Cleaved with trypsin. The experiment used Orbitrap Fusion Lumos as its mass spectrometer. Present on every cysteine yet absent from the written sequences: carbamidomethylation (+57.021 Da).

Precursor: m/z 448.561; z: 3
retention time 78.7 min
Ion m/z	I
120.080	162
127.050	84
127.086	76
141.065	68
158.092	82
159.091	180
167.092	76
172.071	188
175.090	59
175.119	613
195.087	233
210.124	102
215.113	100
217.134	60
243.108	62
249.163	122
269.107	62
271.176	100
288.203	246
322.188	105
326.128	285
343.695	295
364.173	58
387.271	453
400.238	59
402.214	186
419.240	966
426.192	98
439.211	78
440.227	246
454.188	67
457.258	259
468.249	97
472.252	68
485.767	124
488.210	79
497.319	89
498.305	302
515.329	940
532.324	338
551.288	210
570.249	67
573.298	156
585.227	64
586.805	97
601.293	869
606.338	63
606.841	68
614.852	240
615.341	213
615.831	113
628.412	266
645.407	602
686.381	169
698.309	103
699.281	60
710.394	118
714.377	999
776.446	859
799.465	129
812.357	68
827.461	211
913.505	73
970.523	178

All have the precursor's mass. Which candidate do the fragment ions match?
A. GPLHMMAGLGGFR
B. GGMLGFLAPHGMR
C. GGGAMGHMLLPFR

Candidate C.

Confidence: 99%
Interpreted peaks: {"419.240": "y3", "776.446": "y6", "175.119": "y1", "645.407": "y5", "532.324": "y4", "326.128": "int MGH", "457.258": "y7(2+)", "551.288": "y9(2+)", "172.071": "b3", "402.214": "y3-17", "970.523": "y8", "120.080": "F immonium", "485.767": "y8(2+)", "322.188": "y2", "210.124": "y3(2+)", "215.113": "a4", "586.805": "y10(2+)", "158.092": "y1-17", "439.211": "int GHML", "913.505": "y7", "812.357": "b9", "243.108": "b4"}
Looks chimeric with: ISRDELLQVLR (3+), giving y2 288.203, y3 387.271, b4 472.252, y4 515.329, b5 601.293, y5 628.412, b6 714.377, b7 827.461